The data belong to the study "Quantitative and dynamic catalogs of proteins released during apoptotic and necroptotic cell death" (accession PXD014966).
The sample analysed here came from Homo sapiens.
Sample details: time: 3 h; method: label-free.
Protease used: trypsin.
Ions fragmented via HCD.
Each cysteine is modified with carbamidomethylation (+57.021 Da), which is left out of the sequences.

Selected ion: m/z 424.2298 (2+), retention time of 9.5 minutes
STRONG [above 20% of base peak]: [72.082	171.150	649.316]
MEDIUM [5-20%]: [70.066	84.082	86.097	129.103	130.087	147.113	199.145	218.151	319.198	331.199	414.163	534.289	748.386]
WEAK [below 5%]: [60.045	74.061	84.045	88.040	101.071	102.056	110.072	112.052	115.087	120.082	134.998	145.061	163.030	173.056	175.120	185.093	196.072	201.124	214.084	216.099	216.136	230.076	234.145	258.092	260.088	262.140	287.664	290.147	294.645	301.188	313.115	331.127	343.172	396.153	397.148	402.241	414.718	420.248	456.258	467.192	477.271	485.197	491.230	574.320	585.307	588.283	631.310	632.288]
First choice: VVDNTTAK
Estimated confidence: confident
PTMs: none
Elemental formula: C35H62N10O14
Theoretical neutral mass: 846.4447 Da
Mass error: +0.4 ppm
Cleavages seen: 7 of 7
Order not shown by the fragments: none
Matched peaks:
72.082 → immonium V
74.061 → immonium T
84.082 → immonium K-NH3
88.040 → immonium D
129.103 → y1-H2O
130.087 → y1-NH3
147.113 → y1
171.150 → a2
199.145 → b2
201.124 → y2-NH3
216.099 → internal NT
218.151 → y2
230.076 → internal DN
301.188 → y3-H2O
313.115 → internal DNT-H2O
319.198 → y3
331.127 → internal DNT
420.248 → y4
534.289 → y5
631.310 → y6-H2O
632.288 → y6-NH3
649.316 → y6
748.386 → y7